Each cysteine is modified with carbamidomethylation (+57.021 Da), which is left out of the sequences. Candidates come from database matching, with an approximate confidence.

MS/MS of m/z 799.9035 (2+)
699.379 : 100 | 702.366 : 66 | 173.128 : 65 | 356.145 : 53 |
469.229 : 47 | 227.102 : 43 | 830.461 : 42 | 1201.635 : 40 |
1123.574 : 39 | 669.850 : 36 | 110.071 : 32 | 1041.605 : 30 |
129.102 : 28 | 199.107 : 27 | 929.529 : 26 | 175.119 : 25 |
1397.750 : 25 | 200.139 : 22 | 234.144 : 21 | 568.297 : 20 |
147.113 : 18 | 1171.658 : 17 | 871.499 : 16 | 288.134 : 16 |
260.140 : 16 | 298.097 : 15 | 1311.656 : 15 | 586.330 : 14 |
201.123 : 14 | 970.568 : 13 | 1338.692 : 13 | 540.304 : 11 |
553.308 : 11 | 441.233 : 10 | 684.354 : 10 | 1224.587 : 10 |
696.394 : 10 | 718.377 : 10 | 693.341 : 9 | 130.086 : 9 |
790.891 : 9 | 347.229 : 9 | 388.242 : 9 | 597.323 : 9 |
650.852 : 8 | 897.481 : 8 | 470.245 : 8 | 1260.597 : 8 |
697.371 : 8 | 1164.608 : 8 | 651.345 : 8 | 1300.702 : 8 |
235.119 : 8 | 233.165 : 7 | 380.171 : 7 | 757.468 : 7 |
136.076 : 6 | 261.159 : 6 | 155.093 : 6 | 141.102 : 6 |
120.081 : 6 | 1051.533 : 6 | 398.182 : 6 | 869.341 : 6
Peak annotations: 175.119 is y1 +R; 871.499 is y8; 970.568 is y9 +V; 1041.605 is y10 +A; 1201.635 is y11 +C; 1338.692 is y12 +H; 669.850 is y12 2+; 718.377 is y13 2+ +P; 398.182 is b3 +YPH; 380.171 is b3-H2O; 110.071 is imm(H); 136.076 is imm(Y)
Matches:
1) YPHCAVNGLLVAER	good, 90%
Mods: only the fixed ones; Formula: C70H111N21O20S; Share of listed intensity explained: 19%; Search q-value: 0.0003
Probably mixed in: TVPEELVKPEELSK, charge 2, m/z 799.44; its peaks: 147.113 is y1; 201.123 is b2; 234.144 is y2; 347.229 is y3; 702.366 is y6; 830.461 is y7; 929.529 is y8; 1171.658 is y10; 1300.702 is y11; 1397.750 is y12

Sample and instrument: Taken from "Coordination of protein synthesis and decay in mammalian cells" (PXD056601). Sample from Mus musculus. Proteins were digested with trypsin. Spectra were acquired by HCD fragmentation; the instrument was Orbitrap Exploris 480.